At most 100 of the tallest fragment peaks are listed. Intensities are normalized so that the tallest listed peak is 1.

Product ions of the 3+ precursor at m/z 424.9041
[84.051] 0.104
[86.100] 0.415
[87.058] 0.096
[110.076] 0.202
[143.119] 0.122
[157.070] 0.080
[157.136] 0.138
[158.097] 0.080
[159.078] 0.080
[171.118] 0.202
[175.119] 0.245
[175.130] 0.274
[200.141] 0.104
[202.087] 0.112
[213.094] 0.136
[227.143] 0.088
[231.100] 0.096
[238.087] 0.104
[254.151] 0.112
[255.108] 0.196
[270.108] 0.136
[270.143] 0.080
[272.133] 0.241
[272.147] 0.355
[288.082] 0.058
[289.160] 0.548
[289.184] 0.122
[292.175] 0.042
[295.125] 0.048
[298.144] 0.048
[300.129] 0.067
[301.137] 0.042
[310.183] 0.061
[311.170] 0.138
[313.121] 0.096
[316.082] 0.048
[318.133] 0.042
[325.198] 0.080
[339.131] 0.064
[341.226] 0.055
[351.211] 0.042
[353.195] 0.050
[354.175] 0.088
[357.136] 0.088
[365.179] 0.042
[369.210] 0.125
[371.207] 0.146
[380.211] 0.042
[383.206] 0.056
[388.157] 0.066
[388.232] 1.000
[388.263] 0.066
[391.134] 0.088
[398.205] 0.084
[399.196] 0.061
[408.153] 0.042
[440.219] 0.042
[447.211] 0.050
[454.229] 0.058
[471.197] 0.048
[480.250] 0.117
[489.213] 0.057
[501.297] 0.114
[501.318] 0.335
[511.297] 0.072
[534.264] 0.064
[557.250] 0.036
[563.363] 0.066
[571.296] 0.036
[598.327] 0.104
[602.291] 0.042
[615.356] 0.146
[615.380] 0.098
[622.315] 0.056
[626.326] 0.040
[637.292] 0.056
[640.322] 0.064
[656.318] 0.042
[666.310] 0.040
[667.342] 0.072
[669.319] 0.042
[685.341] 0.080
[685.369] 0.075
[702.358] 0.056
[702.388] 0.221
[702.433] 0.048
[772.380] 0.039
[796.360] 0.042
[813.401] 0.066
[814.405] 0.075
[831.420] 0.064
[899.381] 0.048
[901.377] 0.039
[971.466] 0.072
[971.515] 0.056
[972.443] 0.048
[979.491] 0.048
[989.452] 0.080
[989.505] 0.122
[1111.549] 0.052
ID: VAIGTESNLVNR (confident)
Modified residues: none
Precursor error: +5.6 ppm
Explained intensity: 33%
Cleavages seen: 8 of 11
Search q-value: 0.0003
Observed mass: 1271.690 Da
Order not shown by the fragments: V1-I3, G4-T5
Explained peaks:
- y(1), 175.119
- y(2), 289.160
- y(3), 388.232
- y(4), 501.318
- y(5), 615.356
- y(6), 702.388
- y(7), 831.420
- y(9), 989.505
- b(8), 772.380
- y(2)-NH3, 272.133
- y(3)-NH3, 371.207
- y(5)-NH3, 598.327
- y(6)-NH3, 685.369
- y(7)-NH3, 814.405
- b(7)-H2O, 640.322
- a(2), 143.119

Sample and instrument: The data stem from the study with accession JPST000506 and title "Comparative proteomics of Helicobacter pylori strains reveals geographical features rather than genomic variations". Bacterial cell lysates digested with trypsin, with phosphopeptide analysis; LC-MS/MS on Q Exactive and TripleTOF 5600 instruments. Cleaved with trypsin.